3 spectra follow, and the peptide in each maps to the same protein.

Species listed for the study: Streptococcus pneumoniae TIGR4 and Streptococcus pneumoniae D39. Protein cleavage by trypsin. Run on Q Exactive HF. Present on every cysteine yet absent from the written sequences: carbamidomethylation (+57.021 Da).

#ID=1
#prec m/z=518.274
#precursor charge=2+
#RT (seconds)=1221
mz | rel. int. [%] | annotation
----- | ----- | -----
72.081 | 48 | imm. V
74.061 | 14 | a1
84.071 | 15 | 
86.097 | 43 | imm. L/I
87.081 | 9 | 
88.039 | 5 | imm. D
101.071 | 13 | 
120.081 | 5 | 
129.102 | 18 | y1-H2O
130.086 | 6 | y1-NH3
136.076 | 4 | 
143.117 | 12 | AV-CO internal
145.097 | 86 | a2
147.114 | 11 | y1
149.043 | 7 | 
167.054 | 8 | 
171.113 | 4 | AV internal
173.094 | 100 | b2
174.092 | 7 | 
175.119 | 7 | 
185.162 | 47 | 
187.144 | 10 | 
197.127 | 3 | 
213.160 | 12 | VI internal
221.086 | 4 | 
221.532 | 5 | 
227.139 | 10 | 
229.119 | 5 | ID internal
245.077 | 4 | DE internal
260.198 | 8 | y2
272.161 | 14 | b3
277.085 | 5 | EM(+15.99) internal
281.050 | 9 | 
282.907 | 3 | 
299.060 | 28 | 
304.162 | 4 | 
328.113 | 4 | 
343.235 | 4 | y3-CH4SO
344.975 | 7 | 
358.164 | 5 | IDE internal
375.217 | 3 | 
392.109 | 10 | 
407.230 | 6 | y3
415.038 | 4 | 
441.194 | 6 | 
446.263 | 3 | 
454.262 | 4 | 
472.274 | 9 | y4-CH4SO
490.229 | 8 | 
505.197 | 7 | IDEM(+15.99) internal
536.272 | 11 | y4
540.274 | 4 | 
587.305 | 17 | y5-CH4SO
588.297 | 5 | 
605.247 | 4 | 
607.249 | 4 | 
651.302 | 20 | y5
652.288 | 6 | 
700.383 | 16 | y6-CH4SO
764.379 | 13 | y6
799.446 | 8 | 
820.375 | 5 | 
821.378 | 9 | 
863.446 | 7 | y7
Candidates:
1) TAVIDEM(+15.99)IK	almost certain

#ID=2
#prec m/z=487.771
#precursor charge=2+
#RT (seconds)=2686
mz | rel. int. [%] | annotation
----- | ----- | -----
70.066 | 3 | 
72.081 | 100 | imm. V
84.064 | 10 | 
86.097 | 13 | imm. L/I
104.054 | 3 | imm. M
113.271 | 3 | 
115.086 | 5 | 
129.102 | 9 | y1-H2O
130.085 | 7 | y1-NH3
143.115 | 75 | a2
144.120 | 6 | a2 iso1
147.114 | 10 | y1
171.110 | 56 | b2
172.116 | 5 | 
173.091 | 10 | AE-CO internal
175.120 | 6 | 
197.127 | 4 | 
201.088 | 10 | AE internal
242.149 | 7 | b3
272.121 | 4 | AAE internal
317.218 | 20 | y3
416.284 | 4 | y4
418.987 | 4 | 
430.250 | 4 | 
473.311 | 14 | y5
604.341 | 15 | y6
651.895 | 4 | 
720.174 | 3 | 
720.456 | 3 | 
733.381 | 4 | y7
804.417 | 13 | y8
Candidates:
1) VAAEMGVGIK	almost certain

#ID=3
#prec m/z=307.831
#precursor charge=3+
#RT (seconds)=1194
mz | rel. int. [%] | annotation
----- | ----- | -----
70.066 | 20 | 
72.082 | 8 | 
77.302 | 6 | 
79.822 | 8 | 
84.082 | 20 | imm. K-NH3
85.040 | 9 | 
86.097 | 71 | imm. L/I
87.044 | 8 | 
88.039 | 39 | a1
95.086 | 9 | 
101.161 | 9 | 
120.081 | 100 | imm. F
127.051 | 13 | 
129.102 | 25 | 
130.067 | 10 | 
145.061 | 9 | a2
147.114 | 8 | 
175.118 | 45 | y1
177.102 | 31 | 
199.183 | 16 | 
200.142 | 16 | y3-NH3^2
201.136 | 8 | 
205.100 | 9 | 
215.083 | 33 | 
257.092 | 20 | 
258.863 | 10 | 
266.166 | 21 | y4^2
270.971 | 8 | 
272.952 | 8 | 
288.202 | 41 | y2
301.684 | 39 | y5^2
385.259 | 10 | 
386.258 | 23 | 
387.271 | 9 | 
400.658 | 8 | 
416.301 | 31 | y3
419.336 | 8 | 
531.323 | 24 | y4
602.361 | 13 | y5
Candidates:
1) DGFADKLR	almost certain

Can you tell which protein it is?
PTS system, fructose specific IIABC components (SPD_0773, A0A0H2ZN94, Streptococcus pneumoniae).

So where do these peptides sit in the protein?
TAVIDEMIK (22-30), DGFADKLR (127-134), VAAEMGVGIK (191-200).

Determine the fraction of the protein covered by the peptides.
Coverage = 27/650 residues = 4%.